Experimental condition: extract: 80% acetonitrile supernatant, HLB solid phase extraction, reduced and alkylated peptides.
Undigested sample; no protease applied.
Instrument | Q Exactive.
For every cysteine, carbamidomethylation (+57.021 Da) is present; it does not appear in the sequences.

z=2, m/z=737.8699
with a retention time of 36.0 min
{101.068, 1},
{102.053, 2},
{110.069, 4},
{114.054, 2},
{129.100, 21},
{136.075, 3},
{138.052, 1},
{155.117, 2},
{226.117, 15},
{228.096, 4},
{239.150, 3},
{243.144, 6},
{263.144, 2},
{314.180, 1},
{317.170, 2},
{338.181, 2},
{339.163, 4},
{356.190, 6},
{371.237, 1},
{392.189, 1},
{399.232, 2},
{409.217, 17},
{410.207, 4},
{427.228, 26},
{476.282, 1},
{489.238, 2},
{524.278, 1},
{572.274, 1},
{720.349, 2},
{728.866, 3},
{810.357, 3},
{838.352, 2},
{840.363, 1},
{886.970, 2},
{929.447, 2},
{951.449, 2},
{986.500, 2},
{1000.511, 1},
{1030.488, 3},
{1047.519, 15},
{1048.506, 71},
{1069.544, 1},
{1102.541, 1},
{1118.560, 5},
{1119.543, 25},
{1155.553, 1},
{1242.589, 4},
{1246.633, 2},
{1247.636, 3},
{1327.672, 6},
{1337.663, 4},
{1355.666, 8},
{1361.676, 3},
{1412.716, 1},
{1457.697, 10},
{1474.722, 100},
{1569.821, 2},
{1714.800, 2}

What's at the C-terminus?
That is threonine (T).

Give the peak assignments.
y1-H2O = 102.05 | b1 = 114.05 | b2 = 228.10 | internal-NK = 243.14 | internal-NKA = 314.18 | b3-H2O = 338.18 | b3-NH3 = 339.16 | b3 = 356.19 | a4 = 399.23 | b4-H2O = 409.22 | b4 = 427.23 | y4 = 476.28 | b5 = 524.28 | parent-H2O²⁺ = 728.87 | y8 = 951.45 | y9-H2O = 1030.49 | y9 = 1048.51 | y10 = 1119.54 | b10 = 1155.55 | b11 = 1242.59 | y11 = 1247.64 | a12 = 1327.67 | b12-H2O = 1337.66 | b12 = 1355.67 | y12 = 1361.68 | parent = 1474.72

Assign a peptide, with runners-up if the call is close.
  (ac)-ANKAPSQMERSIT	almost certain, 99%

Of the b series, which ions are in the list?
b1, b2, b3, b4, b5, b10, b11 and b12.

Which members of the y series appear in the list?
y4, y8, y9, y10, y11 and y12.

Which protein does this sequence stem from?
Protein S100-A9 (S100a9, P31725), residues 2 to 14.

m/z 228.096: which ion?
The ion b2 accounts for m/z 228.096: the first 2 residues (AN), charge 1+.